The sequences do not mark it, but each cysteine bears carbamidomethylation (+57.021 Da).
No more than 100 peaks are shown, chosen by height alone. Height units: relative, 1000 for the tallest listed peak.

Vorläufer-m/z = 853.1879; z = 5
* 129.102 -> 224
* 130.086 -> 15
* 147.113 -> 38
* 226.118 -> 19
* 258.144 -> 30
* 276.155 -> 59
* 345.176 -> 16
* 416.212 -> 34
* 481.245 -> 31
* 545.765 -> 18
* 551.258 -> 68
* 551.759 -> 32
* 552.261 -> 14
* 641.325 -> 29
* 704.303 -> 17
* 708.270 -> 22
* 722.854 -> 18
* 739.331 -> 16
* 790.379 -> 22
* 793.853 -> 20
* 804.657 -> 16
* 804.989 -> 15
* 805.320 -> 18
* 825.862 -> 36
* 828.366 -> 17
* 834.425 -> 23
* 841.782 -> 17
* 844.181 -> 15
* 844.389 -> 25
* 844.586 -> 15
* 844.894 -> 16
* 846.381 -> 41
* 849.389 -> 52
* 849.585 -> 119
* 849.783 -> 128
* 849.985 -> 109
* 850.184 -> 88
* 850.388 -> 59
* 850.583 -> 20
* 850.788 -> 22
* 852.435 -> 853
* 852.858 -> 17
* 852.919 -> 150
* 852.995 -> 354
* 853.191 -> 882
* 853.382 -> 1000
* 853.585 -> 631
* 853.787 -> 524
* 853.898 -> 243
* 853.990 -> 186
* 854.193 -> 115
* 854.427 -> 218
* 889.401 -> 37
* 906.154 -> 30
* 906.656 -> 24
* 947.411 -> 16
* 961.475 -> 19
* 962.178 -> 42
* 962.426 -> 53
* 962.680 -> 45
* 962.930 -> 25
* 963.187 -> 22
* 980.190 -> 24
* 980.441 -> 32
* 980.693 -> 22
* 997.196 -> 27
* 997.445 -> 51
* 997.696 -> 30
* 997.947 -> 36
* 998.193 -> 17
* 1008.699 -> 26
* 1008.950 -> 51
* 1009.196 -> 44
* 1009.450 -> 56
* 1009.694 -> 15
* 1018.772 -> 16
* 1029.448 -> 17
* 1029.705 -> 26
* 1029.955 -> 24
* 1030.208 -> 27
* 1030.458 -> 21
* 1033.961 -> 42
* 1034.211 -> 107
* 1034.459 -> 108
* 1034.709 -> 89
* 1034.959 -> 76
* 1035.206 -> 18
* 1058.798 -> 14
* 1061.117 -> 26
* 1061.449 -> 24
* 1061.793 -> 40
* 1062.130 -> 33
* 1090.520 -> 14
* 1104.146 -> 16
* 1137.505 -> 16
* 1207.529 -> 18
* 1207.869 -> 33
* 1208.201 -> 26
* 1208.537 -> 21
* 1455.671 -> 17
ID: KTDAPQPDVKEEEEEKEEEKDKGDEEEEGEEKLEEK selected as M+1
P(correct): 90%
Modified residues: none | Molecular formula: C175H278N44O79 | Calculated monoisotopic mass: 4259.9089 Da | Explained intensity: 15% | Protein: Calnexin (CANX, P27824) | Position in protein: 516-551 | Species: Homo sapiens | Measured neutral mass: 4260.903 Da (M+1 peak) | Stretches of unproven order: K1-D3, P5-Q6, P7-K10, E11-K20, K22-D24, G29-E34
Fragment ions: 147.11 is y1, 276.16 is y2, 961.48 is y8, 481.25 is y8(2+), 1090.52 is y9, 545.77 is y9(2+), 739.33 is y12(2+), 889.40 is y15(2+), 1061.12 is y26(3+), 1207.53 is y30(3+), 345.18 is b3, 416.21 is b4, 641.33 is b6, 790.38 is b20(3+), 129.10 is y1-H2O, 130.09 is y1-NH3, 258.14 is y2-H2O, 849.39 is precursor-H2O(5+), 849.59 is precursor-NH3(5+), 849.78 is precursor-NH3(5+) isotope, 849.99 is precursor-NH3(5+) 2nd isotope, 850.18 is precursor-NH3(5+) 3rd isotope, 1061.45 is y26(3+) isotope, 1207.87 is y30(3+) isotope, 1208.20 is y30(3+) 2nd isotope, 1208.54 is y30(3+) 3rd isotope

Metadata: Source species: Homo sapiens. For digestion, trypsin was used. For these spectra the fragmentation method was HCD.